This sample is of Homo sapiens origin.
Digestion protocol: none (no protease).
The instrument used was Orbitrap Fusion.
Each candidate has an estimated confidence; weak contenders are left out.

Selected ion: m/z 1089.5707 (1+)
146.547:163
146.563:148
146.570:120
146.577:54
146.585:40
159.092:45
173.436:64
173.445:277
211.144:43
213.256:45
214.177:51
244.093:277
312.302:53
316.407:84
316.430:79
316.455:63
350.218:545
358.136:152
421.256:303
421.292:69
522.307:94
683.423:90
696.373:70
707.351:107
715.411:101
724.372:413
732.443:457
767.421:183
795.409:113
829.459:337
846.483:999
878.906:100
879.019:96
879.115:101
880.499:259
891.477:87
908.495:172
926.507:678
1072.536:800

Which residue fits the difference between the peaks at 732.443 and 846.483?
Taking the difference yields 114.040, in agreement with asparagine (N), residue mass 114.043.

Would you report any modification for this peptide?
None to report.

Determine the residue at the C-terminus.
It is tyrosine (Y).

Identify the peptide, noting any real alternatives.
* NENPLRALY (firm, 99%)

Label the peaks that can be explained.
y7 = 846.483, precursor-NH3 = 1072.536, y6 = 732.443, b6 = 724.372, y7-NH3 = 829.459, b2 = 244.093, a8 = 880.499, a7 = 767.421, b8 = 908.495, b3 = 358.136, b7 = 795.409, b6-NH3 = 707.351, y6-NH3 = 715.411, y4 = 522.307, int PL = 211.144

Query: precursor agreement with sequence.
The m/z calculates to 1089.5687, so the error is +1.8 ppm.

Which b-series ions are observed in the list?
b2, b3, b6, b7 and b8.